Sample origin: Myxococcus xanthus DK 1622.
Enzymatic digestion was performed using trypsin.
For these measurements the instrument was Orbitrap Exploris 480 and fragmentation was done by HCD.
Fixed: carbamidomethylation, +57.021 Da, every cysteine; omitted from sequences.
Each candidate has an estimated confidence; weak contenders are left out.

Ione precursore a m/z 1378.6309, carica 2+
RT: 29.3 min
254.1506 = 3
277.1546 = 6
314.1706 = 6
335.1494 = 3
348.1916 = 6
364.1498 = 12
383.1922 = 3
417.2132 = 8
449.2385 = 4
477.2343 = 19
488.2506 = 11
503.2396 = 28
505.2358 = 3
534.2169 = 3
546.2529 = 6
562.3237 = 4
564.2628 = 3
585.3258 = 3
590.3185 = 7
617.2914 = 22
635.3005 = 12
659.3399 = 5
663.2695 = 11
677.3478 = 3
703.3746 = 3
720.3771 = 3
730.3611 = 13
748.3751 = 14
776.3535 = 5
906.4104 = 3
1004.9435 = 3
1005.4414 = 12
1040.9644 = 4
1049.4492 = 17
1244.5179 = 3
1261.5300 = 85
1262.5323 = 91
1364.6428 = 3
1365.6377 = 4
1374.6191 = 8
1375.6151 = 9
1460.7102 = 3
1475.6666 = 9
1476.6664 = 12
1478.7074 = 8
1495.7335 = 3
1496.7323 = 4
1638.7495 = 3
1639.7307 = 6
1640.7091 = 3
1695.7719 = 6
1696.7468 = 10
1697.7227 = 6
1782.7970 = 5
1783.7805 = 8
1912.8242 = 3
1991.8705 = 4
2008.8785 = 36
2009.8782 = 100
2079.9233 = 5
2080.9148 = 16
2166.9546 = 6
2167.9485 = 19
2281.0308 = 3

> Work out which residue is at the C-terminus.
Residue: arginine (R).

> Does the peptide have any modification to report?
No, none.

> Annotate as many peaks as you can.
335.1494 = y2 +CR; 503.2396 = y4 +PA; 663.2695 = y5 +C; 776.3535 = y6 +L; 1049.4492 = y9 +GSE; 1261.5300 = y11 +PD; 1374.6191 = y12 +I; 1475.6666 = y13 +T; 1782.7970 = y16 +SGY; 2008.8785 = y18 +PE; 1004.9435 = y18^2; 2079.9233 = y19 +A; 2166.9546 = y20 +S; 277.1546 = b2 +IY; 348.1916 = b3 +A; 477.2343 = b4 +E; 590.3185 = b5 +L; 677.3478 = b6 +S; 1495.7335 = b14; 659.3399 = b6-H2O; 1364.6428 = b13-H2O; 449.2385 = a4; 562.3237 = a5; 314.1706 = int(AEL); 364.1498 = int(YAE); 383.1922 = int(IPDG); 534.2169 = int(PESGY); 1262.5323 = y11 isotope; 1375.6151 = y12 isotope; 1476.6664 = y13 isotope; 1496.7323 = b14 isotope

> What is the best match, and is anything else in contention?
IYAELSAPESGYTIPDGSELCPACR [0.99]

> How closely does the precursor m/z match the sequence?
The theoretical value, m/z 1378.6307, yields a relative error of +0.1 ppm.

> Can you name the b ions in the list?
b2, b3, b4, b5, b6 and b14.

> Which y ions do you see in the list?
y2, y4, y5, y6, y9, y11, y12, y13, y16, y18, y19 and y20.

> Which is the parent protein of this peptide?
PrkA protein (prkA, Q1D060), residues 189 to 213.